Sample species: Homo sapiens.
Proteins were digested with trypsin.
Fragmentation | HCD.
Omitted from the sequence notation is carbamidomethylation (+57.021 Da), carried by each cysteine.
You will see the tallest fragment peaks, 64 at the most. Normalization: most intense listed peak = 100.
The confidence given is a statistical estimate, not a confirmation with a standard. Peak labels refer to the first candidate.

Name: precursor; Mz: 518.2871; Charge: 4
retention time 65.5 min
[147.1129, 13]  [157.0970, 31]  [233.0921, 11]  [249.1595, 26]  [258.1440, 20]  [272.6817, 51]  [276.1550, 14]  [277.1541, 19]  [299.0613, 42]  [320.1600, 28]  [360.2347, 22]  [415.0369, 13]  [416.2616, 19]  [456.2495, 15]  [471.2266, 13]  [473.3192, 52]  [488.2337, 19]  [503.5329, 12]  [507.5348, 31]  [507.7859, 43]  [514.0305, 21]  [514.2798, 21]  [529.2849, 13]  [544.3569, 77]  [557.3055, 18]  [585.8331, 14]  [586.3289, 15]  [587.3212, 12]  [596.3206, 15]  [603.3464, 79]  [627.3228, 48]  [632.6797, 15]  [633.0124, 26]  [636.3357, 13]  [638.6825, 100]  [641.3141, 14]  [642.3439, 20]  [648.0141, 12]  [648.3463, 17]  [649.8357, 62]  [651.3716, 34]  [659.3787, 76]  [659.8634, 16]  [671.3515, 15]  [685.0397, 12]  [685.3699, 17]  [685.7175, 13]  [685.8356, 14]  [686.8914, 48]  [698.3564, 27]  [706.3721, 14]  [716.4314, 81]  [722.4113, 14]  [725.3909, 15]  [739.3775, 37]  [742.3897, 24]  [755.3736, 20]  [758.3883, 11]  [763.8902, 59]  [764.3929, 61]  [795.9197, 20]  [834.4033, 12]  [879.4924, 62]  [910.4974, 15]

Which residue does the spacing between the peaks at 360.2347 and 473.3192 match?
The two peaks differ by 113.0845; this matches leucine or isoleucine (L/I), residue mass 113.0841.

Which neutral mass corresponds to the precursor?
Neutral mass = 4 × (m/z − 1.00728) = 2069.119 Da.

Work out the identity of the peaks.
147.1129 (y1+); 157.0970 (b1+); 272.6817 (y5++); 360.2347 (y3+); 473.3192 (y4+); 514.0305 (parent-NH3++++); 514.2798 (parent-NH3++++ iso1); 544.3569 (y5+); 627.3228 (b5+); 638.6825 (y17+++); 649.8357 (b11++); 651.3716 (y11++); 659.3787 (y6+); 686.8914 (y12++); 698.3564 (b6+); 706.3721 (b12++); 722.4113 (y13++); 755.3736 (b13-NH3++); 763.8902 (b13++); 764.3929 (b13++ iso1)

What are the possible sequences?
(carb)-LARENAAMRLELDALRGK (99%)